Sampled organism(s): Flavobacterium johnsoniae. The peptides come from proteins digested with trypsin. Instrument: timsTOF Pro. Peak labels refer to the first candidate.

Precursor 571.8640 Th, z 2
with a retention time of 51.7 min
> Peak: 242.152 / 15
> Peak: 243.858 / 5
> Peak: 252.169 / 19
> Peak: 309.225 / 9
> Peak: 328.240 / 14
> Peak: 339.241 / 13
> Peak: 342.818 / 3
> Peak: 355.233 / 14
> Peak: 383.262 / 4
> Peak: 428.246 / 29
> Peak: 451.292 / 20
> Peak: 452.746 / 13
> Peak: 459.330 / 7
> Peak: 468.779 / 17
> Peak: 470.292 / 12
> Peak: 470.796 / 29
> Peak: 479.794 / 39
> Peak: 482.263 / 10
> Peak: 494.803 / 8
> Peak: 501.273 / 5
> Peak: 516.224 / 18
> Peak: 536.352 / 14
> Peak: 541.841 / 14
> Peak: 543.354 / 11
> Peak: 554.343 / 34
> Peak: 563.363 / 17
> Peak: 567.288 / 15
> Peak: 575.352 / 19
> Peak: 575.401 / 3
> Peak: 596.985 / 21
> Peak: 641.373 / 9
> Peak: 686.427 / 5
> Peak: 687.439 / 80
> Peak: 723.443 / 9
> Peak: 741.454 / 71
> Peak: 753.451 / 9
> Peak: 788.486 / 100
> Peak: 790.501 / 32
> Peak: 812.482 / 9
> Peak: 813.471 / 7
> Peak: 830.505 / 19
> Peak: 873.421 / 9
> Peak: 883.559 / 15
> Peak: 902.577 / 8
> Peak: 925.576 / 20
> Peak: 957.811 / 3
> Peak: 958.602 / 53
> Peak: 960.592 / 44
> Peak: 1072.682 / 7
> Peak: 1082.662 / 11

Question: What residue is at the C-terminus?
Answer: K (lysine).

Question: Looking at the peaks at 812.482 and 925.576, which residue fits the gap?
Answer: Difference 113.094, in line with leucine or isoleucine (L/I) (residue mass 113.084).

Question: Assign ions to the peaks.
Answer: 459.330 (y4) | 687.439 (y6 +ID) | 788.486 (y7 +T) | 451.292 (y8 2+ +L) | 958.602 (y9 +G) | 479.794 (y9 2+) | 536.352 (y10 2+ +I) | 242.152 (b3 +AIG) | 355.233 (b4 +L) | 812.482 (b8) | 925.576 (b9 +I) | 883.559 (y8-H2O) | 470.796 (y9-H2O 2+)

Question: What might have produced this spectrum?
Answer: AIGLTIDKIAK
Probability: 99%

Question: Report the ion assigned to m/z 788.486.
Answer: The peak at m/z 788.486 is the ion y7, which here means the last 7 residues (TIDKIAK), charge 1+.

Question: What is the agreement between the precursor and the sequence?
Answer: The calculated value is m/z 571.8608, and the resulting error is +5.6 ppm.

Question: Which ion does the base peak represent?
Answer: The ion observed at m/z 788.486 is y7. It represents the last 7 residues (TIDKIAK), charge 1+.